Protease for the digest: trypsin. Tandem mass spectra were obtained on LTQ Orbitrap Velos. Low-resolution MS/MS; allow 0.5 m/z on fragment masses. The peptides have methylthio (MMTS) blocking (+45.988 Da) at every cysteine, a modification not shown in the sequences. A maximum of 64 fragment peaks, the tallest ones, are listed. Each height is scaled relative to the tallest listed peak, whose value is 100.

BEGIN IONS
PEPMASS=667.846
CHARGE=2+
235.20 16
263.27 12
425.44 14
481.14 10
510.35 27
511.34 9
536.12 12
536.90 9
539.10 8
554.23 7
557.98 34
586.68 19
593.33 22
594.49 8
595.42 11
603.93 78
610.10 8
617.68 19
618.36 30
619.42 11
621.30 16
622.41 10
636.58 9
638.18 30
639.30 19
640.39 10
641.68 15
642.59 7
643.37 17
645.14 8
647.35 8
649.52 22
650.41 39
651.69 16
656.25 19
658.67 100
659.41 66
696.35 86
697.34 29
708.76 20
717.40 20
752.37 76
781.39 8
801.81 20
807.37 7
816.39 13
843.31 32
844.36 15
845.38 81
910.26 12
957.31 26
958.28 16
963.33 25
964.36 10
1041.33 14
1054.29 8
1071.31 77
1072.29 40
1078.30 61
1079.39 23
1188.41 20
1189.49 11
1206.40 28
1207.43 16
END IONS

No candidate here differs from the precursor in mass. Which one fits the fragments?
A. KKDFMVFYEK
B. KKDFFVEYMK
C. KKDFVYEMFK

KKDFVYEMFK (C). b and y ions matched to peaks: 9 for A, 7 for B and 14 for C.

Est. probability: 0.99
Fragment matches:
658.67	precursor-H2O^2+
603.93	y9^2+
1078.30	y8
618.36	b5
1206.40	y9
963.33	y7
1079.39	y8 iso1
1188.41	b9
1207.43	y9 iso1
1041.33	b8
816.39	y6
536.12	y4-H2O
910.26	b7
619.42	b5 iso1
1189.49	b9 iso1
964.36	y7 iso1
781.39	b6
554.23	y4